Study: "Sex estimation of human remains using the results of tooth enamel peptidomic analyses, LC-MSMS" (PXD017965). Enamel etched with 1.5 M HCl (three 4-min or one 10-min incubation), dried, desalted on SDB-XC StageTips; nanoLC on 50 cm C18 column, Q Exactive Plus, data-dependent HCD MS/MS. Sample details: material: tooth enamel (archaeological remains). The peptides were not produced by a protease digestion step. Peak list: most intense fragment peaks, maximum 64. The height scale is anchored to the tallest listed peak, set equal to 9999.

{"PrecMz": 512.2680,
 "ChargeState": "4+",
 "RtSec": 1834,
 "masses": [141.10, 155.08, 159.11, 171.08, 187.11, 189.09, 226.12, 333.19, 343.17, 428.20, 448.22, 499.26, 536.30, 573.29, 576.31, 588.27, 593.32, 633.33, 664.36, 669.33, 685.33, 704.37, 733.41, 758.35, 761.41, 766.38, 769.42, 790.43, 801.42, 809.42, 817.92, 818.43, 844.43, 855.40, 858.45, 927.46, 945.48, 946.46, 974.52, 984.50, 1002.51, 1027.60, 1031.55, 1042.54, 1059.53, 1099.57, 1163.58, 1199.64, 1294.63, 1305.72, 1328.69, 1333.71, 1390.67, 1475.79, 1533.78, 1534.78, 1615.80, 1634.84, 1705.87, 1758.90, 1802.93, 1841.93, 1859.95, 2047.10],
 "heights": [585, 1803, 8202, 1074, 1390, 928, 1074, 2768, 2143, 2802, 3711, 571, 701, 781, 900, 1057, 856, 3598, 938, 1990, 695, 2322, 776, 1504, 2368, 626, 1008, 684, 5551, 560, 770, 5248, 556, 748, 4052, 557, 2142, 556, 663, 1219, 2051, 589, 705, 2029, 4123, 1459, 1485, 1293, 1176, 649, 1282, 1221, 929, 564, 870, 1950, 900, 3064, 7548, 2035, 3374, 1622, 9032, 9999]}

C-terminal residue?
The residue is threonine (T).

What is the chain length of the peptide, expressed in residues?
23 residues in total.

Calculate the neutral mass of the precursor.
It is 2045.043 Da, since (m/z − 1.00728) × 4 gives that value.

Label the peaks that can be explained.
[(155.08, "internal GP"), (159.11, "a2"), (187.11, "b2"), (226.12, "b3-18"), (333.19, "y3"), (448.22, "y4"), (536.30, "internal PAGPRG"), (576.31, "y5"), (633.33, "y6"), (704.37, "y7"), (761.41, "b9-18"), (801.42, "y8"), (809.42, "y18-17^2"), (817.92, "y18^2"), (844.43, "y19-18^2"), (858.45, "y9"), (927.46, "y10-18"), (945.48, "y10"), (1042.54, "y11"), (1634.84, "y18"), (1705.87, "y19"), (1802.93, "y20"), (1841.93, "y21-18"), (1859.95, "y21")]

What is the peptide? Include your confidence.
#1 SVGPAGPRGPAGPSGPAGKDGRT	confident, 99%

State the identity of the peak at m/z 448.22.
The signal at m/z 448.22 is annotated y4: the last 4 residues (DGRT), charge 1+.